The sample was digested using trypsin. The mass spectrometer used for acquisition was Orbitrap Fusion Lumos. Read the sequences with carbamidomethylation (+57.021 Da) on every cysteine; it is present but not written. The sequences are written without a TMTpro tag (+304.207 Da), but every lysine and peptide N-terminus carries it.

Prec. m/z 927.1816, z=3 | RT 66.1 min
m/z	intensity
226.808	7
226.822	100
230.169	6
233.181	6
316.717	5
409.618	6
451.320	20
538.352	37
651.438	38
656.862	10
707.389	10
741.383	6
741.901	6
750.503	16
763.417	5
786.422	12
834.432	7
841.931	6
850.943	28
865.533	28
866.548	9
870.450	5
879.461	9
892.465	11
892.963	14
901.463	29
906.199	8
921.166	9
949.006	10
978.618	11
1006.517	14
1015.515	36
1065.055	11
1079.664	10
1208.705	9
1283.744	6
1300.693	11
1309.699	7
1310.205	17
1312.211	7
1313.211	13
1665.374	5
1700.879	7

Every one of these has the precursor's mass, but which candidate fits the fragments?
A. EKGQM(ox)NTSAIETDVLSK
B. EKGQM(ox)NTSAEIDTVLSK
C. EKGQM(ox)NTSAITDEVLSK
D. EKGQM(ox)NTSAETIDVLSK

The answer is EKGQM(ox)NTSAETIDVLSK, option D. Totals of matched b and y ions: 12 for A, 14 for B, 11 for C and 16 for D.

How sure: 0.99
Fragment assignments:
| m/z | ion |
|---|---|
| 451.320 | y1 |
| 538.352 | y2 |
| 651.438 | y3 |
| 656.862 | b6^2 |
| 707.389 | b7^2 |
| 741.901 | b8-H2O^2 |
| 750.503 | y4 |
| 786.422 | b9^2 |
| 841.931 | b10-H2O^2 |
| 850.943 | b10^2 |
| 865.533 | y5 |
| 892.465 | b11-H2O^2 |
| 892.963 | b11-H2O^2 iso1 |
| 901.463 | b11^2 |
| 949.006 | b12-H2O^2 |
| 978.618 | y6 |
| 1006.517 | b13-H2O^2 |
| 1015.515 | b13^2 |
| 1065.055 | b14^2 |
| 1079.664 | y7 |
| 1208.705 | y8 |
| 1700.879 | b10 |